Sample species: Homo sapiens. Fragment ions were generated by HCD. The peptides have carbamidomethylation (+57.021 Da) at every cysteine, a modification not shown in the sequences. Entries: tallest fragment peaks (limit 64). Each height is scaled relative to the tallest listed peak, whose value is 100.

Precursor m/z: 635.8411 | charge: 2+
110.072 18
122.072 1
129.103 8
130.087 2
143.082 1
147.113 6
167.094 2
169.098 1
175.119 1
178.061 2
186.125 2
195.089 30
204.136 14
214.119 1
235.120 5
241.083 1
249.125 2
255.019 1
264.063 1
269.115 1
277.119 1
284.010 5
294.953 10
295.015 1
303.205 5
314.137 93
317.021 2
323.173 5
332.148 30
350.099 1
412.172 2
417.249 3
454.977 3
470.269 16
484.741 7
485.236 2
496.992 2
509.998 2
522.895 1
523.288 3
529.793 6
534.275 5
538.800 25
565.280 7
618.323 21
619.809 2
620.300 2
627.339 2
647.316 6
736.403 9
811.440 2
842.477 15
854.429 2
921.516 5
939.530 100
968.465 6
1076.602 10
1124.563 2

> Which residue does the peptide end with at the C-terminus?
K (lysine).

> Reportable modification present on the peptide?
The answer is no.

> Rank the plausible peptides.
GHHPPQSLNVGK
Certainty: 99%
Could also be: n/a

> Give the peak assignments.
110.072 imm H
129.103 y1-H2O+
130.087 y1-NH3+
147.113 y1+
167.094 a2+
186.125 y2-H2O+
195.089 b2+
204.136 y2+
214.119 int. NV
235.120 int. HP
303.205 y3+
314.137 b3-H2O+
323.173 int. PPQ
332.148 b3+
417.249 y4+
470.269 y9++
484.741 b9++
523.288 int. PPQSL
529.793 y10-H2O++
534.275 b10++
538.800 y10++
842.477 y8+
854.429 b8+
921.516 y9-H2O+
939.530 y9+
1124.563 b11+

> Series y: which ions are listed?
y1, y2, y3, y4, y8, y9 and y10.